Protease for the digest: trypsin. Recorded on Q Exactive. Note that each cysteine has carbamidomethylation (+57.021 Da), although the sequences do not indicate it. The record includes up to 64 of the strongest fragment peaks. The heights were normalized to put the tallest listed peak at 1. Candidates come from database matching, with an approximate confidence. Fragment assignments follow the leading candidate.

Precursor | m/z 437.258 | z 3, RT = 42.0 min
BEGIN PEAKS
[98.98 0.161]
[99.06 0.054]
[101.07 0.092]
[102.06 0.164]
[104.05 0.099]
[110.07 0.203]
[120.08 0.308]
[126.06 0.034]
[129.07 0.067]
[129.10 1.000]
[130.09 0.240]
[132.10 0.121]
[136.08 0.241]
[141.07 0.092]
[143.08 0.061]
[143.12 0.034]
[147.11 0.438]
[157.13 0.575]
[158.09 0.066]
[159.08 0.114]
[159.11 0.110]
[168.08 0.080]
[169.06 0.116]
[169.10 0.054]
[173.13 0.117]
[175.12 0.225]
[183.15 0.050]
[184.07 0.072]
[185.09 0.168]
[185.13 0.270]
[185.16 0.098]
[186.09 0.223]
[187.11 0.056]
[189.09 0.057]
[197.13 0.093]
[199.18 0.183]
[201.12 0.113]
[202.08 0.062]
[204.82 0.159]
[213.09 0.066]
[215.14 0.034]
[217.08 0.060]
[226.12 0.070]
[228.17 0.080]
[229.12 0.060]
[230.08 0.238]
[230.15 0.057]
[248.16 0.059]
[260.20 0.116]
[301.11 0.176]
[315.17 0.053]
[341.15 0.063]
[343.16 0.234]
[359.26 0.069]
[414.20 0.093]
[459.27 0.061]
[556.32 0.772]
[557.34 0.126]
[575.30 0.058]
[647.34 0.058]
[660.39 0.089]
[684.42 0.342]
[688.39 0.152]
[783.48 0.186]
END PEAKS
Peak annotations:
y5 556.32
a2 157.13
y6 684.42
b2 185.13
NDL internal 343.16
y1 175.12
y7 783.48
AND internal 301.11
b4 414.20
imm(Q) 101.07
y1-NH3 158.09
y4 459.27
Proposed peptide: LANDLVKPGQVR [99%]
Modified residues: none
Share of listed intensity explained: 31%
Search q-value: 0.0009
Termini: one end was not made by the enzyme